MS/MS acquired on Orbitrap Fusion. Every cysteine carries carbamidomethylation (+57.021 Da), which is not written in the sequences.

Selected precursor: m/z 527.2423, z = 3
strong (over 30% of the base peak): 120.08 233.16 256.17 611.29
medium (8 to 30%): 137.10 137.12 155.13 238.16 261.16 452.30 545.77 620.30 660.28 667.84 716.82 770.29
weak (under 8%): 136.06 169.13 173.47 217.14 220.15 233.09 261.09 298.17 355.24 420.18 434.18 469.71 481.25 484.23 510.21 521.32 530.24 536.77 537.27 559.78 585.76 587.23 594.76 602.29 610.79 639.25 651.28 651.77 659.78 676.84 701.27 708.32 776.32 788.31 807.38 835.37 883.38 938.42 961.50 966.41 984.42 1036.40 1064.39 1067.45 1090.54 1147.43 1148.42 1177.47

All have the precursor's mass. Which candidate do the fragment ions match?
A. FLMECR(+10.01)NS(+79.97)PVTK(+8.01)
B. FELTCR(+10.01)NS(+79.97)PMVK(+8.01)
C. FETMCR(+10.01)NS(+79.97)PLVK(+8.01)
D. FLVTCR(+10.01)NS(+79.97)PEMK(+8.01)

The answer is FLMECR(+10.01)NS(+79.97)PVTK(+8.01), option A.

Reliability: 99%
Labelled peaks:
  120.08 imm F
  233.16 a2
  611.29 y10-H3PO4^2+
  256.17 y2
  660.28 y10^2+
  452.30 y4
  137.12 y1-H2O
  667.84 y11-H3PO4^2+
  261.16 b2
  155.13 y1
  238.16 y2-H2O
  545.77 y9-H3PO4^2+
  716.82 y11^2+
  530.24 y8^2+
  481.25 y8-H3PO4^2+
  585.76 y9-H2O^2+
  261.09 int. ME
  594.76 y9^2+
  233.09 int. ME-CO
  651.28 y10-H2O^2+
  961.50 y8-H3PO4
  651.77 y10-NH3^2+
  355.24 y3
  1090.54 y9-H3PO4
  521.32 y5-H3PO4
  587.23 int. MECR(+10.01)
  298.17 int. PVT